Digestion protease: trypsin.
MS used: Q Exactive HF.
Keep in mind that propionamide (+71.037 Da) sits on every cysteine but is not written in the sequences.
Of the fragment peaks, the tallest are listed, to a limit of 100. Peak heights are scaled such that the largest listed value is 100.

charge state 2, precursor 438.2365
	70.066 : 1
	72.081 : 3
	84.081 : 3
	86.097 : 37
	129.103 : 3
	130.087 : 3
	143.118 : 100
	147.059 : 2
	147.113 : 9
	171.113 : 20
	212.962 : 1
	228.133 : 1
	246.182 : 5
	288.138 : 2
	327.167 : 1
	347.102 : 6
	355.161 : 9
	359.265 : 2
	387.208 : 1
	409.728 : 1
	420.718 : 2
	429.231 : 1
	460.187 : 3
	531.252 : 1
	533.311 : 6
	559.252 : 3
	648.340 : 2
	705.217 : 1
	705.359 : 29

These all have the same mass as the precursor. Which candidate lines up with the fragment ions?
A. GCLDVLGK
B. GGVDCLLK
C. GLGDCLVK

C - GLGDCLVK. Matched fragment ions of the b and y series: 4 for A, 2 for B and 9 for C.

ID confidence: 0.99
Fragment matches:
imm. V: 72.081
imm. K-NH3: 84.081
imm. L/I: 86.097
y1-H2O: 129.103
y1-NH3: 130.087
a2: 143.118
y1: 147.113
b2: 171.113
b3: 228.133
y2: 246.182
int(CL): 288.138
int(GDC): 347.102
y3: 359.265
int(CLV): 387.208
y7^2: 409.728
p-H2O^2: 429.231
int(LGDC): 460.187
y4: 533.311
y5: 648.340
y6: 705.359